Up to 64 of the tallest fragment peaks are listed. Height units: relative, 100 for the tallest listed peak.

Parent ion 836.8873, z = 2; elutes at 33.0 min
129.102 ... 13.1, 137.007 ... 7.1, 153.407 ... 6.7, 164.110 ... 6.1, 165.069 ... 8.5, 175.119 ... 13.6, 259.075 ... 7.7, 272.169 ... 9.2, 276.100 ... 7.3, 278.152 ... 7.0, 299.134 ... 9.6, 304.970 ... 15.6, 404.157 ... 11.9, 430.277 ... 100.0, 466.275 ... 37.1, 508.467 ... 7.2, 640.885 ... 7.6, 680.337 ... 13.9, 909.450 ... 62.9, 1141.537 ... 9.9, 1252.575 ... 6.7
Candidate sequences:
1. AGTSSQTMPTNMPPPR	high
PTMs: none; Theoretical neutral mass: 1671.7709 Da; Intensity explained: 40%; Backbone bonds with an ion: 5 of 15; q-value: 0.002; Organism: Mus musculus; Measured neutral mass: 1671.760 Da; Order not shown by the fragments: A1-Q6, T7-M8, P9-M12
Assigned peaks: 175.12 -> y1 | 272.17 -> y2 | 299.13 -> b4-H2O | 466.28 -> y4 | 909.45 -> y8 | 1141.54 -> y10 | 1252.58 -> y11-NH3

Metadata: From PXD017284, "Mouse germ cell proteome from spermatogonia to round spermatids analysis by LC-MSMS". The sample is from Mus musculus. Experimental condition: material: male germ cells; fraction: fraction 3. Enzymatic digestion was performed using trypsin. The measurements used Q Exactive HF as the mass spectrometer and HCD for fragmentation.